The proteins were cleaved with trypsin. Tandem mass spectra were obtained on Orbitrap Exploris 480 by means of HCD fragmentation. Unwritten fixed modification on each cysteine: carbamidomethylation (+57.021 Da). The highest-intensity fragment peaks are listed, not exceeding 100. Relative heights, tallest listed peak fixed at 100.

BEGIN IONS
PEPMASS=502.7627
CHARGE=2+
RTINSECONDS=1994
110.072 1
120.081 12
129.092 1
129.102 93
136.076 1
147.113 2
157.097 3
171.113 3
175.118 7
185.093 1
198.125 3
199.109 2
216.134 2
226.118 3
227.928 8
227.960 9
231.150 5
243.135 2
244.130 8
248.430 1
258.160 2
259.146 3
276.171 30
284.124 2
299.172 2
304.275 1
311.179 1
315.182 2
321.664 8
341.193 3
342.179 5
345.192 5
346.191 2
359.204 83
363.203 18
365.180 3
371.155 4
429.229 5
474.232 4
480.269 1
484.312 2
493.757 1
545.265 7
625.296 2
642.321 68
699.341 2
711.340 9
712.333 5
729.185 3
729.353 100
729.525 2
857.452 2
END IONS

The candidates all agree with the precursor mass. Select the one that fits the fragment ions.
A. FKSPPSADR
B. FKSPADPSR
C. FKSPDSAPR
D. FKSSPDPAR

It is B, FKSPADPSR. Per candidate, the matched b and y ions number 10 for A, 12 for B, 10 for C and 9 for D.

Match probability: 99%
Fragment annotation: imm F = 120.08 | int(SP-CO) = 157.10 | y1 = 175.12 | int(SP) = 185.09 | int(KS-H2O) = 198.13 | int(KS) = 216.13 | b2-H2O = 258.16 | b2-NH3 = 259.15 | b2 = 276.17 | int(PAD) = 284.12 | y6^2 = 321.66 | y3-H2O = 341.19 | y3-NH3 = 342.18 | b3-H2O = 345.19 | y3 = 359.20 | b3 = 363.20 | y7^2 = 365.18 | int(SPAD) = 371.16 | y8^2 = 429.23 | y4 = 474.23 | prec-H2O^2 = 493.76 | y5 = 545.27 | y6-NH3 = 625.30 | y6 = 642.32 | y7-H2O = 711.34 | y7-NH3 = 712.33 | y7 = 729.35 | y8 = 857.45